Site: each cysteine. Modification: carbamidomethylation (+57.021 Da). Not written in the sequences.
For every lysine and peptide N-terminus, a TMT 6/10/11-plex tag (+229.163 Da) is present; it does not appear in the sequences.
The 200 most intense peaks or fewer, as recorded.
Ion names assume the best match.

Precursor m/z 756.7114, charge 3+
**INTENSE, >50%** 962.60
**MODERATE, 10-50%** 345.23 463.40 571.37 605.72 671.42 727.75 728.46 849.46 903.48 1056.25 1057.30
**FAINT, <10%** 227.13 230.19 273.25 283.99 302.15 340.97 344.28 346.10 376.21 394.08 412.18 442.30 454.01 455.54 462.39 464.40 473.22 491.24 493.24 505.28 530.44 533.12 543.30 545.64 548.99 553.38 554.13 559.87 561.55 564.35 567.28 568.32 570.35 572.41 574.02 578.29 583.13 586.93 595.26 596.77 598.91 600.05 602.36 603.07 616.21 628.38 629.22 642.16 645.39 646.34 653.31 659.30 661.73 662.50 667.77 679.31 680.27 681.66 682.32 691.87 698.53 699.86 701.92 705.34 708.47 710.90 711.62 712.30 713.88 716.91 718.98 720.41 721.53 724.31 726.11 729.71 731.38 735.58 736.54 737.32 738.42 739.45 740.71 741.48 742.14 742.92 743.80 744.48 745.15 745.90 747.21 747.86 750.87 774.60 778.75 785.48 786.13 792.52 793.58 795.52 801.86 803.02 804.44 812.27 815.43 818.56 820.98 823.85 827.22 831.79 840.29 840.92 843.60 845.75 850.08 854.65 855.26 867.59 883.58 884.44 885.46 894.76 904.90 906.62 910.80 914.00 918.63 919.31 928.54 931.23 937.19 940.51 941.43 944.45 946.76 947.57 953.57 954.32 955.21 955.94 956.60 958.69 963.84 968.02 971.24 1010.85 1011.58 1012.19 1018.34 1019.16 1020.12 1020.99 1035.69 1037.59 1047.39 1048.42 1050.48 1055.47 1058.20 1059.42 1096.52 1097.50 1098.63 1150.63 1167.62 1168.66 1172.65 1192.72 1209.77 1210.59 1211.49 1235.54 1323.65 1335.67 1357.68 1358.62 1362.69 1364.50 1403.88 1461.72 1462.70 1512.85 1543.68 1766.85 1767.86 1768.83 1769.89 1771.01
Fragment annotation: none made
Suggested sequence: unassigned
Observed mass: 2267.112 Da

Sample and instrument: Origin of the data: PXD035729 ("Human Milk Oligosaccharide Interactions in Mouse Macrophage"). Sample from Mus musculus. Recorded for this sample: strain: RAW 264.7; material: macrophage cells; extract: streptavidin enrichment of probe-crosslinked proteins. The digest was prepared with trypsin. Fragmentation used: CID. MS2 resolution: low (0.5 m/z tolerance).